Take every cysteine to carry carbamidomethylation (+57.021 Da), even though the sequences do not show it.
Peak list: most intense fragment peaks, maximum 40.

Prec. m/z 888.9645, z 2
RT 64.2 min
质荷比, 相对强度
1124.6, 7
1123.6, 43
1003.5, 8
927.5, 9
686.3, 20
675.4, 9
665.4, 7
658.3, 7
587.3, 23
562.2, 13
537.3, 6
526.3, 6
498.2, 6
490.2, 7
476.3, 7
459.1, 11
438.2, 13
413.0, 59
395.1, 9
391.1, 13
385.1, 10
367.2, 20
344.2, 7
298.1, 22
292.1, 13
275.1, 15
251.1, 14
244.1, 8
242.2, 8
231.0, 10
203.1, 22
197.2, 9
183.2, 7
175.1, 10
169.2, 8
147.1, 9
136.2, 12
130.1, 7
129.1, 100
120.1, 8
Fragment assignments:
imm. F	120.1
y1-H2O	129.1
imm. Y	136.2
y1	147.1
b2	183.2
y2	275.1
b3	298.1
a4	385.1
b4-H2O	395.1
b4	413.0
y3	438.2
b9-H2O^2	490.2
a5	498.2
b5	526.3
y4	537.3
y9^2	562.2
y5	665.4
y7	927.5
y9	1123.6
y9+i	1124.6
Suggested sequence: (pyro)-QADDLKPVFDQVYKK
Match probability: 99%
Monoisotopic mass: 1775.9094 Da | Matched intensity: 61% | Bond coverage: 11 of 14 | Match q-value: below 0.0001 | Order taken from the database: Q1-A2, P7-V8, F9-D10

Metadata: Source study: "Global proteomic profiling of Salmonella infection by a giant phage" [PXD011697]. Organism: Salmonella phage SPN3US. The study asks whether mass spectrometry can characterise the proteome of the giant Salmonella phage SPN3US during liquid infection of Salmonella Typhimurium. Cultures were infected with phage or mock-infected with buffer and sampled at several time points after infection. Whole-cell proteins were separated by SDS-PAGE and each lane was cut into slices for LC-MS/MS. Experimental condition: material: cells; medium: M9CA medium with glucose. Digestion of the proteins employed trypsin. The experiment used Orbitrap Fusion Lumos as its mass spectrometer. Fragments were measured at unit resolution, so match them within 0.5 m/z.